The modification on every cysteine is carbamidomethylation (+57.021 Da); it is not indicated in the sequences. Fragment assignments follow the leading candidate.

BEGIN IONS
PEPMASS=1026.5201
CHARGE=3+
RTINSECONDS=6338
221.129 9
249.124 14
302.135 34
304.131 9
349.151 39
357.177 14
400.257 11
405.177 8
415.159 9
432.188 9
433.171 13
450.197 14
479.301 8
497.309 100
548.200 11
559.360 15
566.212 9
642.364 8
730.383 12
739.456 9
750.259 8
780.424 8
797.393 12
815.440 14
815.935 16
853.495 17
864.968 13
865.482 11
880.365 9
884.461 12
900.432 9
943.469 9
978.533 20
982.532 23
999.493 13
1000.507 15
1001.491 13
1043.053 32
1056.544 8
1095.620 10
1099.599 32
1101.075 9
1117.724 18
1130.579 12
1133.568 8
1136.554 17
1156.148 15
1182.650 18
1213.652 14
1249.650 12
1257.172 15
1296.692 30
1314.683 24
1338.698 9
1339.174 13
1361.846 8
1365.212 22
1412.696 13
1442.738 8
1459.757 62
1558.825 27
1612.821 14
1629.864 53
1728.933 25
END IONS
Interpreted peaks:
400.257  y4
497.309  y5
853.495  y8
982.532  y9
1095.620  y10
1182.650  y11
1296.692  y12
1459.757  y13
730.383  y13^2
1558.825  y14
1629.864  y15
815.440  y15^2
1728.933  y16
864.968  y16^2
978.533  y18^2
1043.053  y19^2
1099.599  y20^2
1156.148  y21^2
1213.652  y22^2
1257.172  y23^2
1314.683  y24^2
1365.212  y25^2
349.151  b3
450.197  b4
880.365  b8
1442.738  y13-NH3
432.188  b4-H2O
433.171  b4-NH3
548.200  b5-NH3
750.259  b7-NH3
221.129  internal-FT-CO
249.124  internal-FT
357.177  internal-LEN
815.935  y15^2+i
Suggested sequence: SNFTDSDLLENLVAVYNSIENNKPPGVK
Confidence: 99%
Formula: C135H213N35O47
Calculated monoisotopic mass: 3076.5353 Da
Share of listed intensity explained: 68%
Observed mass: 3076.538 Da
Residues the ladder does not order: S1-F3, N11-L12, N21-K23, P25-K28

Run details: Sample origin: Ectocarpus siliculosus. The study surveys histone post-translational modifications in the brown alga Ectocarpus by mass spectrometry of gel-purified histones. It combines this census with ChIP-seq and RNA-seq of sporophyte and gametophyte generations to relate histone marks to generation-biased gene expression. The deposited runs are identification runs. Sample details: strain: Ec32; material: histones from isolated nuclei; extract: acid-extracted histones, SDS-PAGE gel band, protease digest. The sample was digested using trypsin. Instrument: Q Exactive HF-X; fragmentation: HCD.